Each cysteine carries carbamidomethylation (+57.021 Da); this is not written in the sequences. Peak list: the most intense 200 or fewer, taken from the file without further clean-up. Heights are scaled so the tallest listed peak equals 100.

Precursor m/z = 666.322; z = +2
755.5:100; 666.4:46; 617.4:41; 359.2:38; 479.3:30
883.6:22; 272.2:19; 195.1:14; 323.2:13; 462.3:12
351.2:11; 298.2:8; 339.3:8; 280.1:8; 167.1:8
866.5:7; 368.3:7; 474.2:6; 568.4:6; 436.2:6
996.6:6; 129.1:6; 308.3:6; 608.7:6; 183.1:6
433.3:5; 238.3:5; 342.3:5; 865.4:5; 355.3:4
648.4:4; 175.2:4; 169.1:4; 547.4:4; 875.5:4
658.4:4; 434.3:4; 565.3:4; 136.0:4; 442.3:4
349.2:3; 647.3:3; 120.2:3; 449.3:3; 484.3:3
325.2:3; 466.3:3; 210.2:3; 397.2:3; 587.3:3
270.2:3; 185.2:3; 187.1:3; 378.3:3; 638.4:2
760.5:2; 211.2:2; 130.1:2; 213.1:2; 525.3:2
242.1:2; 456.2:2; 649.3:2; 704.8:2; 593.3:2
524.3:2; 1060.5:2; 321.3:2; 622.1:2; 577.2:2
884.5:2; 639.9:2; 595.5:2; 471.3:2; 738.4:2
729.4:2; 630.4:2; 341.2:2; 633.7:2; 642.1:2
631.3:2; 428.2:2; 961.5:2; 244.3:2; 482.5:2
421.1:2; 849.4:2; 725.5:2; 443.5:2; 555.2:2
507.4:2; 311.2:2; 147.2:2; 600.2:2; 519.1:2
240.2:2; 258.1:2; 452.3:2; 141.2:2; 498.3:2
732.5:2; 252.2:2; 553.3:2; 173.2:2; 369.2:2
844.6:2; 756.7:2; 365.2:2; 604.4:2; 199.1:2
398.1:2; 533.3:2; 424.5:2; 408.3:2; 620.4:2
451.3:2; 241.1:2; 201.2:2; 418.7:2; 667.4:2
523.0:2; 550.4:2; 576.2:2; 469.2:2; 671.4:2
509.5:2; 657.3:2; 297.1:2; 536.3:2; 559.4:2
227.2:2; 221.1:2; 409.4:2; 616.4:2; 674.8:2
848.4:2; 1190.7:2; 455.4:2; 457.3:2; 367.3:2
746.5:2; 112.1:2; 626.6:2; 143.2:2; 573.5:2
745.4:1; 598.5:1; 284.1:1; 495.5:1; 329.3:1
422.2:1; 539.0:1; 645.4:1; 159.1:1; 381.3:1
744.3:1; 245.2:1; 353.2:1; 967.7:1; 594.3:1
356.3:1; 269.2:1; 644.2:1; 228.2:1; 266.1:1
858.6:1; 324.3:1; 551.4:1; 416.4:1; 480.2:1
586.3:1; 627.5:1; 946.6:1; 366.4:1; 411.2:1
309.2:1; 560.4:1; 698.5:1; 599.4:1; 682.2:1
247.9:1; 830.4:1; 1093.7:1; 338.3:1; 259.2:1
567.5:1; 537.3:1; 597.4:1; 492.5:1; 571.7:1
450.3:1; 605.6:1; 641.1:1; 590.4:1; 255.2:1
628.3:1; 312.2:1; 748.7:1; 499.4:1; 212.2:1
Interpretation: AS(ph)PIQPALDPSR, 0.99
PTMs: phosphorylation on S2
Share of listed intensity explained: 40%
Bonds covered: 8 of 11
Protein: Sphingosine 1-phosphate receptor 3 (S1PR3, Q99500)
Protein positions: 325-336
Measured neutral mass: 1330.629 Da
Annotated peaks: 175.2 -> y1, 238.3 -> b3-H3PO4, 244.3 -> y2-H2O, 341.2 -> y3-H2O, 342.3 -> y3-NH3, 351.2 -> b4-H3PO4, 359.2 -> y3, 449.3 -> b4, 450.3 -> b4 M+1, 456.2 -> y4-H2O, 474.2 -> y4, 479.3 -> b5-H3PO4, 480.2 -> b5-H3PO4 M+1, 577.2 -> b5, 587.3 -> y5, 617.4 -> prec-H3PO4^2, 647.3 -> b7-H3PO4, 658.4 -> y6, 738.4 -> y7-NH3, 755.5 -> y7, 760.5 -> b8-H3PO4, 865.4 -> y8-H2O, 866.5 -> y8-NH3, 875.5 -> b9-H3PO4, 883.6 -> y8, 884.5 -> y8 M+1, 996.6 -> y9

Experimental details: The sample under study is from Homo sapiens. The sample: material: formalin-fixed paraffin-embedded brain tissue; clinical group: glioblastoma multiforme. Instrument for these spectra: Orbitrap Fusion Lumos. Fragment m/z values are accurate only to about 0.5.